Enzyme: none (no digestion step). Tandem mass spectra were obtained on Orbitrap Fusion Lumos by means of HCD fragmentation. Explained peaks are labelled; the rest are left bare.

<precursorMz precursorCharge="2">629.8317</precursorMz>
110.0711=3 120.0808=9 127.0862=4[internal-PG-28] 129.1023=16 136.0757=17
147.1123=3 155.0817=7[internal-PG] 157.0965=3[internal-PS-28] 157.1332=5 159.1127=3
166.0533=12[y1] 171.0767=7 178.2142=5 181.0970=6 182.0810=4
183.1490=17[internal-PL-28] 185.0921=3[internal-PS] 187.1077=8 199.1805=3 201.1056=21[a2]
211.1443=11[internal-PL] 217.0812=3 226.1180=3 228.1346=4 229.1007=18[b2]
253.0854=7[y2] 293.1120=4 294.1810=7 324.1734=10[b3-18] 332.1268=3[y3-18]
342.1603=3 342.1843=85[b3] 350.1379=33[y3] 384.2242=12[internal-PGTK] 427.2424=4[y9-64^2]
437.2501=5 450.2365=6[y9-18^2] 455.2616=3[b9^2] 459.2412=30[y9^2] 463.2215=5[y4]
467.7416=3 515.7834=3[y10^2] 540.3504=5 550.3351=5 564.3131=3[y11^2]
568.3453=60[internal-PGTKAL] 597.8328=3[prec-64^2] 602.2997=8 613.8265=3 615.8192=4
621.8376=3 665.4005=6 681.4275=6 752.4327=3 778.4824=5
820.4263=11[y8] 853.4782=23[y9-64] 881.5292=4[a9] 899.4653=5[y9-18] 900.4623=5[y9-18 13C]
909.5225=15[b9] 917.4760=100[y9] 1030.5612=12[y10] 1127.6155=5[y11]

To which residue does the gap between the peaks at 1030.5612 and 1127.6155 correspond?
The peaks are 97.0543 apart, matching proline (P) with residue mass 97.0528.

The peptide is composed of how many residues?
12 amino acid residues.

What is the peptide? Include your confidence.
{"MPLPGTKALPSM[Oxidation]": "99%"}